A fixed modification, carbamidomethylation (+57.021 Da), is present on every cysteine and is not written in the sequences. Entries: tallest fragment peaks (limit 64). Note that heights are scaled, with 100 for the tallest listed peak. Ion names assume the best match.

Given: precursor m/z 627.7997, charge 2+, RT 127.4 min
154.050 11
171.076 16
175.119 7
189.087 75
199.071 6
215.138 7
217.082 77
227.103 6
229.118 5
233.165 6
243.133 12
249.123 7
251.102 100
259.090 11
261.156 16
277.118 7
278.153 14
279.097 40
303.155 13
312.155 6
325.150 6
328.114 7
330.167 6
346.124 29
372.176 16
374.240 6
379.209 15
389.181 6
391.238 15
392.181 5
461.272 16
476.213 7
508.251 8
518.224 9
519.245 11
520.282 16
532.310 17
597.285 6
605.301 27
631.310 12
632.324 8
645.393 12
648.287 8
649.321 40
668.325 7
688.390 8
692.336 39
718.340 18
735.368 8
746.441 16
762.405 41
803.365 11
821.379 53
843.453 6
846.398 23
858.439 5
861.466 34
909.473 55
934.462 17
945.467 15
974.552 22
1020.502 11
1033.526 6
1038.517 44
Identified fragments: a2 (189.087) | b2-H2O (199.071) | b2 (217.082) | y2 (278.153) | b3-H2O (328.114) | b3 (346.124) | internal-IEE (372.176) | y3 (391.238) | internal-EEFI (519.245) | y4 (520.282) | y5-H2O (631.310) | y5 (649.321) | y6 (762.405) | y7 (909.473) | y8-H2O (1020.502) | y8 (1038.517)
Proposed peptide: SEEFIEELMK - very high
Modifications: none
Theoretical neutral mass: 1253.5850 Da
Backbone bonds with an ion: 7 of 9
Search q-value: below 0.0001
From protein: Succinate dehydrogenase flavoprotein subunit (frdA, O66855)
Location: 425-434
Protein's organism: Aquifex aeolicus
Likely interfering peptide: SPYQEIQVIESPEFGR (3+, m/z 626.98): y1 (175.119) | y3 (379.209) | b4 (476.213) | y4 (508.251) | y5 (605.301) | y6 (692.336) | b6 (718.340) | y7 (821.379) | b7 (846.398) | y8 (934.462) | b8 (945.467) | y9 (1033.526)

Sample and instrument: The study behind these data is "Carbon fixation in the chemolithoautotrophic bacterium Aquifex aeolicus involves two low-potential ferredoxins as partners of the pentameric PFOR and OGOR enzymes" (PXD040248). The sample material stems from Aquifex aeolicus. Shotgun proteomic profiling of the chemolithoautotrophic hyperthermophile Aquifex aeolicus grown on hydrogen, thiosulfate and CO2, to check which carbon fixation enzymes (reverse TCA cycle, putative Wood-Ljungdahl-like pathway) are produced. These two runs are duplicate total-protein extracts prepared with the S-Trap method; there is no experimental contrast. Experimental condition: strain: VF5; material: cells; medium: SME mineral medium with thiosulfate under H2/CO2; time: late exponential phase; extract: total protein extract (5% SDS), S-Trap digestion. For digestion, trypsin was used. The fragmentation method was HCD, and the measurements were made on Q Exactive.